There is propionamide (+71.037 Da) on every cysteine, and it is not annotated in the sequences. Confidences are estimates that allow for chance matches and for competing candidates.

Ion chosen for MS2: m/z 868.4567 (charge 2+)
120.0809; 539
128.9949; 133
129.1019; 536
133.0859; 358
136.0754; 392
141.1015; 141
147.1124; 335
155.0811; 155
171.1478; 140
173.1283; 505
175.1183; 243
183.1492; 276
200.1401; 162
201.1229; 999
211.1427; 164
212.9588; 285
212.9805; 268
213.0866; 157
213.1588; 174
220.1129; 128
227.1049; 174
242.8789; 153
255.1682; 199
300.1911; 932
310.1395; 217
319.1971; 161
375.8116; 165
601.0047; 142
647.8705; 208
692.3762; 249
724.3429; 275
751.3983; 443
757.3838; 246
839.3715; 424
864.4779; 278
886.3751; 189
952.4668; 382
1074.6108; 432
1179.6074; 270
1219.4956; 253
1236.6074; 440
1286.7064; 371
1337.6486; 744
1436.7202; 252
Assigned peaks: 120.0809 immonium F, 129.1019 y1-H2O, 147.1124 y1, 173.1283 a2, 200.1401 y2-H2O, 201.1229 b2, 213.1588 int(LV), 300.1911 b3, 319.1971 y3, 724.3429 y6, 839.3715 y7, 952.4668 y8, 1236.6074 y11, 1337.6486 y12, 1436.7202 y13
Leading candidate: SLVVTGNLLDFEETAK - near certain
Modified residues: none; Elemental formula: C77H126N18O27; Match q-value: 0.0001; From protein: Low density lipoprotein receptor adapter protein 1 (LDLRAP1, A4IFV0); Position in protein: 207-222; Residues the ladder does not order: S1-L2, G6-L8, F11-E13, T14-A15

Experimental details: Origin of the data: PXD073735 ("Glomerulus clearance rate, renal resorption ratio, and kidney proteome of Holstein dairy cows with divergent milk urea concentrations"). The sample comes from Bos taurus. Recorded for this sample: strain: German Holstein; material: kidney cortex and medulla; medium: total mixed ration, 15% crude protein. Proteolysis: trypsin. The mass spectrometer was Q Exactive HF.